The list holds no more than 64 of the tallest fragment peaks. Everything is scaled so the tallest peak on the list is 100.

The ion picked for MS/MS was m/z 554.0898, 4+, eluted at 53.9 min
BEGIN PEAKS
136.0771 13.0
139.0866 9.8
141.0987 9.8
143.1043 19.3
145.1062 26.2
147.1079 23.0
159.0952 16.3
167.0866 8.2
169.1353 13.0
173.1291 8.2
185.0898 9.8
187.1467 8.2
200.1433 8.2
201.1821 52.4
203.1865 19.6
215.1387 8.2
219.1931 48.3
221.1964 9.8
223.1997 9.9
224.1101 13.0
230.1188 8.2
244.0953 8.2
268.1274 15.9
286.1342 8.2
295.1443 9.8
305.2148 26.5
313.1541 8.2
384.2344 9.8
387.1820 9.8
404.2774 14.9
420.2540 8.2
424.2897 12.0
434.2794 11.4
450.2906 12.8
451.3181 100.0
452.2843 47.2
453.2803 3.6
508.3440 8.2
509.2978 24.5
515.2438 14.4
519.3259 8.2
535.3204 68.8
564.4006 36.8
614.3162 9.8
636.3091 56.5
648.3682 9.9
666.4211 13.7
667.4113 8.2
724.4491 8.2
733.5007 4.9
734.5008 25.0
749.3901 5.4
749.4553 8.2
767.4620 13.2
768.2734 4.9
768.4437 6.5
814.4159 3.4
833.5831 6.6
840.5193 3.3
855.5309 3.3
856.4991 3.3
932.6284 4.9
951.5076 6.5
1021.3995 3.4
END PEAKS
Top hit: (itraq8)-FTITPSTTQVVGILK(itraq8)
Estimated confidence: very high, 99%
Mods: an iTRAQ 8-plex tag on the N-terminus and an iTRAQ 8-plex tag on K15
Molecular formula: C88[13C]14H173N23[15N]2O28
Theoretical neutral mass: 2212.3292 Da
Intensity explained: 38%
Bond coverage: 8 of 14
Taxon: Homo sapiens
Precursor neutral mass: 2212.330 Da
Residues the ladder does not order: T2-I3, P5-Q9, G12-I13
Peaks accounted for:
tag ion 305.2148
a1 424.2897
y1 451.3181
b1 452.2843
int(PSTTQ) 515.2438
b2-H2O 535.3204
y2 564.4006
int(PSTTQV) 614.3162
b3 666.4211
y4 734.5008
b4-H2O 749.4553
b4 767.4620
y5 833.5831
y6 932.6284

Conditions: Sample: Homo sapiens. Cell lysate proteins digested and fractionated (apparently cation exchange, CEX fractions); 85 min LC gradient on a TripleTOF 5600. Recorded for this sample: strain: Calu-3; material: cells. Digest: trypsin. The instrument in this experiment was TripleTOF 5600.